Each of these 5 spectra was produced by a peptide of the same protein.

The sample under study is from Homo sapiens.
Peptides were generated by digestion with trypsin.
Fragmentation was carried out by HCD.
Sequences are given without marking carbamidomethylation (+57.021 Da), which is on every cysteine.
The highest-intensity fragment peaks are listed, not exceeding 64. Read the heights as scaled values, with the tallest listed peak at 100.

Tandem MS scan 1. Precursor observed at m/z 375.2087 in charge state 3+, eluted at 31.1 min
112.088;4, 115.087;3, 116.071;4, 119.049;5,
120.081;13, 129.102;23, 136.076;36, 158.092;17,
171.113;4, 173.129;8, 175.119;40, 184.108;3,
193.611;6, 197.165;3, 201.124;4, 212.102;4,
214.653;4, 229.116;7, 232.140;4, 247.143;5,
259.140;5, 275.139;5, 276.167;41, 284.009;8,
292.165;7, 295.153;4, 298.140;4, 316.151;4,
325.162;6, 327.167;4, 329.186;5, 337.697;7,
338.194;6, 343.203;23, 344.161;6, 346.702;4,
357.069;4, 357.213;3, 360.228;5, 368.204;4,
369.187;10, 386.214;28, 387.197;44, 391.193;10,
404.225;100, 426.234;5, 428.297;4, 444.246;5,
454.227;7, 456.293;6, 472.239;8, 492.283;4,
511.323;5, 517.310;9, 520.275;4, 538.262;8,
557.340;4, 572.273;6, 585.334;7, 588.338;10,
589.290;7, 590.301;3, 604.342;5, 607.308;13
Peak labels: {"y1 +R": 175.12, "y2 +T": 276.17, "y3 +Q": 404.23, "y4 +L": 517.31, "y5 +S": 604.34, "b2 +YK": 292.17, "b4 +LD": 520.28, "b5 +S": 607.31, "y1-NH3": 158.09, "y2-NH3": 259.14, "y3-H2O": 386.21, "y3-NH3": 387.20, "y3-H2O^2+": 193.61, "b2-NH3": 275.14, "b5-H2O^2+": 295.15, "a4": 492.28, "internal SL-CO": 173.13, "internal SL": 201.12, "internal LDS-H2O": 298.14, "internal LDS": 316.15, "internal KLD": 357.21, "internal KLDS": 444.25, "imm(R-NH3)": 112.09, "imm(Y)": 136.08}
Matches:
1) YKLDSLQTR (99%)

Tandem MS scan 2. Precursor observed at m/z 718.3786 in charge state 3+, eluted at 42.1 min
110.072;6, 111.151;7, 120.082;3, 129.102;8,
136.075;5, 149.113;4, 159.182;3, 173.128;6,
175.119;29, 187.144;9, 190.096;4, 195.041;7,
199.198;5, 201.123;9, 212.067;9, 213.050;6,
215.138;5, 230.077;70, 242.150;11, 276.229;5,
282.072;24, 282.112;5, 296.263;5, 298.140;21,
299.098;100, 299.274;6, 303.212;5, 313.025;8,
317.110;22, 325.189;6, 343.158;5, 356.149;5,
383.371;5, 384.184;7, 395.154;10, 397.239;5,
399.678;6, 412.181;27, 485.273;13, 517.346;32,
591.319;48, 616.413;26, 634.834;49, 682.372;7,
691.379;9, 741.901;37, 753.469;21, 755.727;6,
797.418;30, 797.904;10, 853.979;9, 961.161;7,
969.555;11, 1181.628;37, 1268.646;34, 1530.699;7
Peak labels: {"y1 +R": 175.12, "y2 +K": 303.21, "y4 +TL": 517.35, "y5 +V": 616.41, "y6 +H": 753.47, "y8 +SE": 969.56, "y8^2+": 485.27, "y10 +PD": 1181.63, "y10^2+": 591.32, "y11 +S": 1268.65, "y11^2+": 634.83, "y12^2+ +L": 691.38, "y13^2+ +T": 741.90, "b2 +ND": 230.08, "b3 +S": 317.11, "y12-H2O^2+": 682.37, "y14-NH3^2+": 797.42, "b2-H2O": 212.07, "b2-NH3": 213.05, "b3-H2O": 299.10, "b4-H2O": 412.18, "internal SL-CO": 173.13, "internal TL-CO": 187.14, "internal SL": 201.12, "internal TL": 215.14, "internal LQ": 242.15, "imm(H)": 110.07}
Matches:
1) NDSLLQTLSPDSEHVTLKR (99%)

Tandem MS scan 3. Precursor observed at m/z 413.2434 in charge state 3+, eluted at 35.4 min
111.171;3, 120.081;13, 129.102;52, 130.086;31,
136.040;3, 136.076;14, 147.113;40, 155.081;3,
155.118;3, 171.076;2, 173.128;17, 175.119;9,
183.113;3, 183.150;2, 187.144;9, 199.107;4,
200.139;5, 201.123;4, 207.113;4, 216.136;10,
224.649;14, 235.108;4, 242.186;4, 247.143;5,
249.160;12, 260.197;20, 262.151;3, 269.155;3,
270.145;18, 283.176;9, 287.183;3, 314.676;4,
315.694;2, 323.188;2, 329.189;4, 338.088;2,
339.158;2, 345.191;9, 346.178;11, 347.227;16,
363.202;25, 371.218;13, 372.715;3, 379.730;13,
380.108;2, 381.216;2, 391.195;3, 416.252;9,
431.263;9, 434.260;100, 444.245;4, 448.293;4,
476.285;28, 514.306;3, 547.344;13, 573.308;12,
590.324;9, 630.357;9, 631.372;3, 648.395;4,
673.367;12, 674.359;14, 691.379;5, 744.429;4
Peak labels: {"y1 +K": 147.11, "y2 +L": 260.20, "y3 +S": 347.23, "y4 +S": 434.26, "y5 +I": 547.34, "y6 +T": 648.40, "b2 +KA": 200.14, "b3 +Y": 363.20, "b4 +I": 476.29, "b5 +N": 590.32, "b6 +T": 691.38, "y1-H2O": 129.10, "y1-NH3": 130.09, "y2-H2O": 242.19, "y4-H2O": 416.25, "y6-NH3": 631.37, "y6-H2O^2+": 315.69, "y7-H2O": 744.43, "y7-H2O^2+": 372.72, "b2-NH3": 183.11, "b3-H2O": 345.19, "b3-NH3": 346.18, "b5-NH3": 573.31, "b6-H2O": 673.37, "a4": 448.29, "internal IS-CO": 173.13, "internal IS": 201.12, "internal AY-CO": 207.11, "internal AY": 235.11, "internal YIN": 391.20, "imm(Y)": 136.08}
Matches:
1) KAYINTISSLK (99%)

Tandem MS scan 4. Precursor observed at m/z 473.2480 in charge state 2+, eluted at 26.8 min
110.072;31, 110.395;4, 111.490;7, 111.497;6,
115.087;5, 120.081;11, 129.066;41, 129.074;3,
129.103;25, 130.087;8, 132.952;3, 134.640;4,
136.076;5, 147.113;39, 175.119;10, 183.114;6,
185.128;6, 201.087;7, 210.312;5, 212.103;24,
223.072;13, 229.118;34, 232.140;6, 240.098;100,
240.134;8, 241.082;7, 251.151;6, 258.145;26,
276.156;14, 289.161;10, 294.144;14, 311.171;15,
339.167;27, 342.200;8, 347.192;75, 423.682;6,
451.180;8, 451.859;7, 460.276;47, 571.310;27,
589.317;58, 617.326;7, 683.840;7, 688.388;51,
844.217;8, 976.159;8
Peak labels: {"y1 +K": 147.11, "y2 +E": 276.16, "y3 +A": 347.19, "y4 +I": 460.28, "y5 +E": 589.32, "y6 +V": 688.39, "y1-H2O": 129.10, "y1-NH3": 130.09, "y2-H2O": 258.15, "y5-H2O": 571.31, "b2-H2O": 240.10, "b2-NH3": 241.08, "b3-H2O": 339.17, "internal IA": 185.13, "internal AE": 201.09, "internal VE": 229.12, "internal VEI": 342.20}
Matches:
1) EQVEIAEK (99%)

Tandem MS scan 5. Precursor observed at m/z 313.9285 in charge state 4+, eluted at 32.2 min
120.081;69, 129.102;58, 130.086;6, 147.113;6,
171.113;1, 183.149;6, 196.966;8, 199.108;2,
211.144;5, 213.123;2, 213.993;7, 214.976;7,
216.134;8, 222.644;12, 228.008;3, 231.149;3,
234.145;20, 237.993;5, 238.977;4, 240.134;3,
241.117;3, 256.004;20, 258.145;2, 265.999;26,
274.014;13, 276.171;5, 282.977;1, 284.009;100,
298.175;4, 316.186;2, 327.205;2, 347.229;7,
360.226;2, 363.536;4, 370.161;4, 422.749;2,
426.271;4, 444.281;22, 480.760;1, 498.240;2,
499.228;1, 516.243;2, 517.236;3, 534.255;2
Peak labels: {"y1 +K": 147.11, "y2 +S": 234.15, "y3 +L": 347.23, "y4 +P": 444.28, "y4^2+": 222.64, "y6^2+ +FK": 360.23, "b2 +FK": 276.17, "b4 +EE": 534.26, "y1-H2O": 129.10, "y1-NH3": 130.09, "y2-H2O": 216.13, "y4-H2O": 426.27, "y8-NH3^2+": 480.76, "b4-H2O": 516.24, "internal PLS": 298.18, "imm(F)": 120.08}
Matches:
1) FKEEFKPLSK (99%)

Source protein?
A-kinase anchor protein 9 (AKAP9, Q99996).